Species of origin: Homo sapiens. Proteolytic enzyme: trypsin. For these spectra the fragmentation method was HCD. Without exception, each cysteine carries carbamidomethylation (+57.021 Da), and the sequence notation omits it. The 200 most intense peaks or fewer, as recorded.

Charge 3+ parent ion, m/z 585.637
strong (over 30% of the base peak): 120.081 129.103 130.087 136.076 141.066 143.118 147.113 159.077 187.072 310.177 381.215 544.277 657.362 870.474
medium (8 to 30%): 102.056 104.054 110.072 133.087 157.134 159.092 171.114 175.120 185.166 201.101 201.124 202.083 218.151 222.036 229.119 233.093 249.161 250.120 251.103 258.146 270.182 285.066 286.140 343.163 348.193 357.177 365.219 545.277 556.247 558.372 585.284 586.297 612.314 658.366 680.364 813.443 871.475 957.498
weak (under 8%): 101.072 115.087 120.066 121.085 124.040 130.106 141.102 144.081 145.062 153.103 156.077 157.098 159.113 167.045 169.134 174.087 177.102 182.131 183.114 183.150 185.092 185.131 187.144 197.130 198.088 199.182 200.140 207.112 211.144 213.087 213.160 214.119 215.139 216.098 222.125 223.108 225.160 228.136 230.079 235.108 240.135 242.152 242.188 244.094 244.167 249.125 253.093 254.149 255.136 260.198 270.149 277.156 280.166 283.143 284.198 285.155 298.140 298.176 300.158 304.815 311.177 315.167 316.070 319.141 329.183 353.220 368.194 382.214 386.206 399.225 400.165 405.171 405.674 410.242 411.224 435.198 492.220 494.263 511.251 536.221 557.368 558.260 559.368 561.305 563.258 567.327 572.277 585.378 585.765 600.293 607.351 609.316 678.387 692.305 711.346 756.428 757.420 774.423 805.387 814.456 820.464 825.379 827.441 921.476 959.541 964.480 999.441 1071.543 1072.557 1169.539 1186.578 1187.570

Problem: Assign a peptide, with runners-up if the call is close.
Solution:
- GEVGLLDNSGGVIYAYK: 99%

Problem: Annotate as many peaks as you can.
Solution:
102.056	imm E
129.103	y1-H2O
130.087	y1-NH3
130.106	y1-H2O isotope
136.076	imm Y
147.113	y1
159.077	a2
187.072	b2
202.083	int. SGG
214.119	int. GGV
258.146	a3
270.182	int. VGL
284.198	int. GLL
286.140	b3
310.177	y2
315.167	a4
329.183	y5^2
343.163	b4
348.193	int. IYA
381.215	y3
399.225	int. EVGL
544.277	y4
545.277	y4 isotope
657.362	y5
658.366	y5 isotope
756.428	y6
813.443	y7
870.474	y8
871.475	y8 isotope
957.498	y9
1071.543	y10
1169.539	y11-NH3
1186.578	y11

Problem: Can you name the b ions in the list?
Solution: b2, b3 and b4.

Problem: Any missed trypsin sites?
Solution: No missed sites.

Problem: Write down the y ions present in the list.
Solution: y1, y2, y3, y4, y5, y6, y7, y8, y9, y10 and y11.